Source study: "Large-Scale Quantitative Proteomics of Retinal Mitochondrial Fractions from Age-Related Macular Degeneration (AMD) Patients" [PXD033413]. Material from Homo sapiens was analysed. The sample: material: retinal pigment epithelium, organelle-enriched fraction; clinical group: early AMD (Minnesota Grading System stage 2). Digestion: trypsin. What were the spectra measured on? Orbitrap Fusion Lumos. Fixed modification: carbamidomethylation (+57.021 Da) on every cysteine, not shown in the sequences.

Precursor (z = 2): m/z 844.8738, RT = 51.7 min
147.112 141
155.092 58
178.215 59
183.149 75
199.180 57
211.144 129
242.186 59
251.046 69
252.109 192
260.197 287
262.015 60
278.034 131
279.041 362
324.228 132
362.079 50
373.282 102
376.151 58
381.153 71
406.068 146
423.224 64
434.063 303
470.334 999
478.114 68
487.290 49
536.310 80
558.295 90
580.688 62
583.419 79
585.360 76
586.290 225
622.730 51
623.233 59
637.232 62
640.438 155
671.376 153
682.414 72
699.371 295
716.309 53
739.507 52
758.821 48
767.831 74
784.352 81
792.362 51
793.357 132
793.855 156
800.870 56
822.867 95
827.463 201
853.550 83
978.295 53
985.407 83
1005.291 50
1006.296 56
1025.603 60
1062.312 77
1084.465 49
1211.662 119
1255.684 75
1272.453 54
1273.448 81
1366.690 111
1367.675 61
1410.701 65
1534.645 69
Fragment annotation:
ion	m/z
y1	147.112
y2-H2O	242.186
b2	252.109
y2	260.197
internal PLI	324.228
y3	373.282
a3	406.068
b3	434.063
y5	583.419
y6	640.438
y7	739.507
y14-NH3++	767.831
y8	853.550
y10	1025.603
y12	1255.684
y14-NH3	1534.645
ID: HNEETGDNVGPLIIK with an iron(III) ion in place of three protons (+52.911 Da) (unlocalised) (90%)
Protein match: CDGSH iron-sulfur domain-containing protein 1 (CISD1, Q9NZ45) | Protein positions: 90-104 | Protein's organism: Homo sapiens